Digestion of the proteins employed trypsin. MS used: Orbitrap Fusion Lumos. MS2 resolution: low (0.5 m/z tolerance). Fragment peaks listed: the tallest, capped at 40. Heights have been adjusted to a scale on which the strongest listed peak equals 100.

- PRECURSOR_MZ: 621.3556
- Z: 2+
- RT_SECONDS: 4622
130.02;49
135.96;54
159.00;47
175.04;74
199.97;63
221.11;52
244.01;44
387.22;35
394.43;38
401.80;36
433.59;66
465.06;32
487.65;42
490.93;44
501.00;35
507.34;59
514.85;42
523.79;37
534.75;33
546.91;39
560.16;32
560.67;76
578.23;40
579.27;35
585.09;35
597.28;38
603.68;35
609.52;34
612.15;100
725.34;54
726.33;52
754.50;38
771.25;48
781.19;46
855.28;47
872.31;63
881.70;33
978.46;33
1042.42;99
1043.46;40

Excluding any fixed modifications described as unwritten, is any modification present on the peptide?
Affirmative: oxidation on M5.

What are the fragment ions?
175.04 -> y1+ +R, 387.22 -> y3+ +LV, 597.28 -> y5+ +PI, 725.34 -> y6+ +Q, 872.31 -> y7+ +M(+15.99), 1042.42 -> y9+ +GL, 199.97 -> b2+ +AQ, 855.28 -> b8+, 612.15 -> prec-H2O++, 1043.46 -> y9+ iso1

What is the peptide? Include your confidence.
AQGLM(+15.99)QPILVR (confidence 99%)

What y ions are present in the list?
y1, y3, y5, y6, y7 and y9.